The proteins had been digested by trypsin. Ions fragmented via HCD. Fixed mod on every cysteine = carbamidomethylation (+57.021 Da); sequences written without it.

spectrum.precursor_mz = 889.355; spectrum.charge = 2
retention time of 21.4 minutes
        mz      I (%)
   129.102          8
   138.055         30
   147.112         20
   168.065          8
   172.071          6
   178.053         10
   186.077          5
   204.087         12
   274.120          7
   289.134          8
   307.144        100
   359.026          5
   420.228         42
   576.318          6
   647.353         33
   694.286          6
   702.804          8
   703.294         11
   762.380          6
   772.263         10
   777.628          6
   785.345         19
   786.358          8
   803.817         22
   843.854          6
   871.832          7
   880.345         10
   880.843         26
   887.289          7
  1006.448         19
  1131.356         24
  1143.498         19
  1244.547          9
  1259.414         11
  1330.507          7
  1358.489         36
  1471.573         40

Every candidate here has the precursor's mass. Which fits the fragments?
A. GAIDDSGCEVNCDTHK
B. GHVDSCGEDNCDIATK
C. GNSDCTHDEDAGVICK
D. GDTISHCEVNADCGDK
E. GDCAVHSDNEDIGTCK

C = GNSDCTHDEDAGVICK. Matched b and y fragment ions: 1 for A, 1 for B, 18 for C, 1 for D and 3 for E.

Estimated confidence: 99%
Ion assignments:
mz,ion
307.144,y2+
420.228,y3+
1471.573,b14+
1358.489,b13+
647.353,y6+
880.843,prec-NH3++
1131.356,b10+
803.817,y14++
147.112,y1+
1006.448,y9+
1143.498,y10+
1259.414,b12+
880.345,prec-H2O++
772.263,b7+
1244.547,y11+
289.134,y2-H2O+
129.102,y1-H2O+
702.804,y12++
274.120,internal-IC
887.289,b8+
762.380,y7+
172.071,b2+
576.318,y5+
694.286,y12-NH3++